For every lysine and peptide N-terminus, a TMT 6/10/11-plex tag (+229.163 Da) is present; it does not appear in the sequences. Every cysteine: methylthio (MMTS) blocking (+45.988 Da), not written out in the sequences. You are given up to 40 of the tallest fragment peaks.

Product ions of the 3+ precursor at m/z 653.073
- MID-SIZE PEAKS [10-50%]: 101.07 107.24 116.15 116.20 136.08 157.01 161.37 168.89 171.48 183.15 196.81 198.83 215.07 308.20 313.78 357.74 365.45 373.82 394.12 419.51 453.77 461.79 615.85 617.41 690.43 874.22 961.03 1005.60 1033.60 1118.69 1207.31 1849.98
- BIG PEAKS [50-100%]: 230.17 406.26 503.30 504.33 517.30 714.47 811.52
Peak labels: 517.30: b7++ | 714.47: y4 | 406.26: y5++ | 230.17: intact tag | 811.52: y5 | 504.33: y2 | 136.08: imm Y | 1033.60: b7 | 617.41: y3 | 101.07: imm Q | 1005.60: a7 | 357.74: y4++ | 308.20: internal LPP
Assignment: RIGSVYQLPPLQK [strong, 90%]
PTMs: only the fixed ones; Bond coverage: 5 of 12; Source protein: Histidine-rich glycoprotein (HRG, Q28640); Protein positions: 455-467; Organism: Oryctolagus cuniculus; Order taken from the database: R1-Q7, Q12-K13

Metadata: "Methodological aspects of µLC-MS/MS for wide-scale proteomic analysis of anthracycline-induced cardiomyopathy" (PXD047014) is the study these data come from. Biological source: Oryctolagus cuniculus. The sample: strain: New Zealand White; material: left ventricular myocardium; tmt channels: daunorubicin-treated and saline control, 3 animals each. Peptides were generated by digestion with trypsin. MS instrument: Q Exactive | fragmentation: HCD.